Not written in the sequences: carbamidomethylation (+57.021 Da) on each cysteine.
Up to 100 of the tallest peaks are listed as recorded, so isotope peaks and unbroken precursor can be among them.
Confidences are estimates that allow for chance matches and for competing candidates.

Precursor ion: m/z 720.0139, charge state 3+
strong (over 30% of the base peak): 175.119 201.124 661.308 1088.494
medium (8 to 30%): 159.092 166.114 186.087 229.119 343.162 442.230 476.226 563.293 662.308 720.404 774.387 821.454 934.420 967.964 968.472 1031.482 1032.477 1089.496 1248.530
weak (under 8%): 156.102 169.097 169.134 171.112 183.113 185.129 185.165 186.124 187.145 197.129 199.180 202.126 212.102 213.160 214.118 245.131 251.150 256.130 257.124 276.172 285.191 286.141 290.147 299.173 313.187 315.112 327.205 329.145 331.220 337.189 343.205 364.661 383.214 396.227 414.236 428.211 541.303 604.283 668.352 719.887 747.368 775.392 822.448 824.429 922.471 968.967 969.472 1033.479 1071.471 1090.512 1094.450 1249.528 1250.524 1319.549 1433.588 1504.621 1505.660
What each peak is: y1 +R at 175.119; y2 +D at 290.147; y3 +W at 476.226; y4 +Q at 604.283; y5 +G at 661.308; y6 +I at 774.387; y7 +C at 934.420; y8 +P at 1031.482; y9 +G at 1088.494; y10 +C at 1248.530; y11 +A at 1319.549; y12 +N at 1433.588; b2 +DI at 229.119; b3 +G at 286.141; b4 +G at 343.162; b5 +V at 442.230; b6 +V at 541.303; y9-NH3 at 1071.471; b9-H2O at 821.454; a2 at 201.124; a5 at 414.236; int(IG) at 171.112; int(LA) at 185.129; int(VL-CO) at 185.165; int(AN) at 186.087; int(VL) at 213.160; int(GGV) at 214.118; int(ANA) at 257.124; int(LAN) at 299.173; int(GGVV) at 313.187; int(CGP) at 315.112; int(IGGV) at 327.205; imm W at 159.092; a2 isotope at 202.126; y5 isotope at 662.308; y6 isotope at 775.392; y8 isotope at 1032.477; y8 2nd isotope at 1033.479; y9 isotope at 1089.496; y10 isotope at 1249.528; y10 2nd isotope at 1250.524
Suggested sequence: DIGGVVLANACGPCIGQWDR
Posterior probability: 99%
Modified residues: only the fixed ones; Formula: C91H144N28O29S2; Share of listed intensity explained: 72%; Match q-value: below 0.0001

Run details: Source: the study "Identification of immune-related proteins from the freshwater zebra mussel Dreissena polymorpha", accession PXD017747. Derived from Dreissena polymorpha. The digest was prepared with trypsin. For these measurements the instrument was Q Exactive HF.